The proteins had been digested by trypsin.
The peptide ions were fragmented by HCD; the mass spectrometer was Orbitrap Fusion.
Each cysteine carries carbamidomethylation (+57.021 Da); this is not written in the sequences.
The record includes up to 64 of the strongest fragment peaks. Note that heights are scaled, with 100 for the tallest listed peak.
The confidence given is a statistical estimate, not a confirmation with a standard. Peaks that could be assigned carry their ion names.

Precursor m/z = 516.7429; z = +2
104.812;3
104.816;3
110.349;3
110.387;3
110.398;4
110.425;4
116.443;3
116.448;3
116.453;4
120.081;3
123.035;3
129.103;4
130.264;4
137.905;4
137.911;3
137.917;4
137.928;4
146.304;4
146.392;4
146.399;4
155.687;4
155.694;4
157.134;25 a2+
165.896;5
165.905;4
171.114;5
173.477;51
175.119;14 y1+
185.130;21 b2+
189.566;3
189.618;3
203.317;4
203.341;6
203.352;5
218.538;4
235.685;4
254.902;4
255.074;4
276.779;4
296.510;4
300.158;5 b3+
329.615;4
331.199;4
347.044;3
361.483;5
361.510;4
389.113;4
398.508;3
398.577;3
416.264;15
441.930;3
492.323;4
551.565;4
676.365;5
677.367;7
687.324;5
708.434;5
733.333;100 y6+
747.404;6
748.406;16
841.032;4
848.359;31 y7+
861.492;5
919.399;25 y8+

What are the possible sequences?
1) LADPDCSVR - 95%

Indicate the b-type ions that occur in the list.
b2 and b3.

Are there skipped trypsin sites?
Missed cleavages: none.

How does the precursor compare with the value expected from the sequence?
The expected m/z is 516.7426, making the error +0.6 ppm.

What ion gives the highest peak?
The signal at m/z 733.333 corresponds to y6+, namely the last 6 residues (PDCSVR), charge 1+.